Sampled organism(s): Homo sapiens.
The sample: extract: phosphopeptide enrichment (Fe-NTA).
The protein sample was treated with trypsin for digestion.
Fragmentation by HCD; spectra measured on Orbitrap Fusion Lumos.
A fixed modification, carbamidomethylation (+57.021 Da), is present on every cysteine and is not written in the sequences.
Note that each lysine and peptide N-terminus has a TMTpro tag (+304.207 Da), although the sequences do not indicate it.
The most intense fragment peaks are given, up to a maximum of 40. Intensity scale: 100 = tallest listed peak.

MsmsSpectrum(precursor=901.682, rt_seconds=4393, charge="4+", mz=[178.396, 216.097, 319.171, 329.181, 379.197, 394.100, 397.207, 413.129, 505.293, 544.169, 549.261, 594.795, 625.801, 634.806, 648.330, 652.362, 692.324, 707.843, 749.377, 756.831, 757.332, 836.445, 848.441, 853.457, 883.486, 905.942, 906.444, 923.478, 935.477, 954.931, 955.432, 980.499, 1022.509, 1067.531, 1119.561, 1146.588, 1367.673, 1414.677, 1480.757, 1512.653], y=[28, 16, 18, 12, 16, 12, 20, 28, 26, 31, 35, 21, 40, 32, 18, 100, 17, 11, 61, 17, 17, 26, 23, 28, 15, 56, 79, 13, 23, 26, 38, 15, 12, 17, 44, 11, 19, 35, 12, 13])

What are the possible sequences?
#1 AEFPSSGSNSVLNTPPTTPES[Phospho]PSSVTVTEGSR (0.99)

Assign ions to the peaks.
[(216.097, "y4-NH3^2+"), (319.171, "y3"), (329.181, "LNT internal"), (394.100, "PES[Phospho] internal"), (397.207, "TPPT internal"), (505.293, "b2"), (549.261, "y5"), (594.795, "y12-H3PO4^2+"), (648.330, "y6"), (652.362, "b3"), (707.843, "y14-H3PO4^2+"), (749.377, "y7"), (756.831, "y14^2+"), (757.332, "y14^2+ isotope"), (836.445, "b5"), (848.441, "y8"), (905.942, "y18-H3PO4^2+"), (906.444, "y18-H3PO4^2+ isotope"), (923.478, "b6"), (935.477, "y9"), (954.931, "y18^2+"), (955.432, "y18^2+ isotope"), (980.499, "b7"), (1022.509, "y10"), (1067.531, "b8"), (1119.561, "y11"), (1367.673, "b11"), (1414.677, "y14-H3PO4"), (1480.757, "b12"), (1512.653, "y14")]

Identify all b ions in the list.
b2, b3, b5, b6, b7, b8, b11 and b12.

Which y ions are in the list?
y3, y5, y6, y7, y8, y9, y10, y11, y14 and y18.

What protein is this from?
AT-rich interactive domain-containing protein 4B (ARID4B, Q4LE39), residues 1009 to 1040.

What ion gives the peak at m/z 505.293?
What appears at m/z 505.293 is b2, namely the first 2 residues (AE), charge 1+.